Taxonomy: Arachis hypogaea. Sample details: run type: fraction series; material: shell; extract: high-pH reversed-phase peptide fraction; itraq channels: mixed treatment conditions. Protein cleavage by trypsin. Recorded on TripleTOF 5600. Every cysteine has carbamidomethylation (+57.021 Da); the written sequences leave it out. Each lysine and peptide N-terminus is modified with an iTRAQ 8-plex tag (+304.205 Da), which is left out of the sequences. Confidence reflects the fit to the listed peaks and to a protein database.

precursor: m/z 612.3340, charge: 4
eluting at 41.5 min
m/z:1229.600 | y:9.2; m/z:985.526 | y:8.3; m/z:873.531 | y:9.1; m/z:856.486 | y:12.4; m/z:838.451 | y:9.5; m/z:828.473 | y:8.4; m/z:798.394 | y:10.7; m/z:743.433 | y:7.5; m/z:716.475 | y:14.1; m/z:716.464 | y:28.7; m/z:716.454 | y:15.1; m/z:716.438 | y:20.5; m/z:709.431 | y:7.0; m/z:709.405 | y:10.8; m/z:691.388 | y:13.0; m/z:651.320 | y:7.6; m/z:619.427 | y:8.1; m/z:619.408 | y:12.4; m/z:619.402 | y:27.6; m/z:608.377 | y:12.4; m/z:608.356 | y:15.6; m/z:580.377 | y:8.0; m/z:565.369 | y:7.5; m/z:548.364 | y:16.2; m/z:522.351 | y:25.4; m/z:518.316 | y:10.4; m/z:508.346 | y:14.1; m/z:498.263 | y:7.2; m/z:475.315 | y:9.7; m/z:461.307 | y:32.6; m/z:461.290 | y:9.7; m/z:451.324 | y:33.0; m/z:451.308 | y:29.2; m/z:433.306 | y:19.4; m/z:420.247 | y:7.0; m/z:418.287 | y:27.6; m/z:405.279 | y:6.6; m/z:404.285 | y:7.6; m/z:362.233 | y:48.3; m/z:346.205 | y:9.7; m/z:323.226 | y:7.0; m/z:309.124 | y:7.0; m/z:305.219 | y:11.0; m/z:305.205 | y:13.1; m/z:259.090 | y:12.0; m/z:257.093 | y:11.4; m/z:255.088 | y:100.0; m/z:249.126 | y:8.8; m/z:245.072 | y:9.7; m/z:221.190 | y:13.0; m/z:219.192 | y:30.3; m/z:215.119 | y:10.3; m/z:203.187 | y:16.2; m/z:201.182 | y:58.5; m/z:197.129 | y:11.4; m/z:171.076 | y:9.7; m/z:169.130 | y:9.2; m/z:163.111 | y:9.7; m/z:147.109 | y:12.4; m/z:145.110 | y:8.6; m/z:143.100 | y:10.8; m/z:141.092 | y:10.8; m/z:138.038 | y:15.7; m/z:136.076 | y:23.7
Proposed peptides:
1. GVFTFEDEITSTVPPAK, near certain, 99%
Formula: C98[13C]14H176N24[15N]2O34
Calculated monoisotopic mass: 2445.3253 Da
Matched intensity: 25%
Bond coverage: 11 of 16
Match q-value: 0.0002
Protein match: Ara h 8 allergen (Q6VT83)
Organism: Arachis hypogaea
Neutral mass: 2445.307 Da
Assignments:
362.233,b1
433.306,a2
451.324,y1
461.307,b2
522.351,y2
580.377,a3
608.377,b3
619.408,y3
709.431,b4
716.464,y4
856.486,b5
985.526,b6
1229.600,b8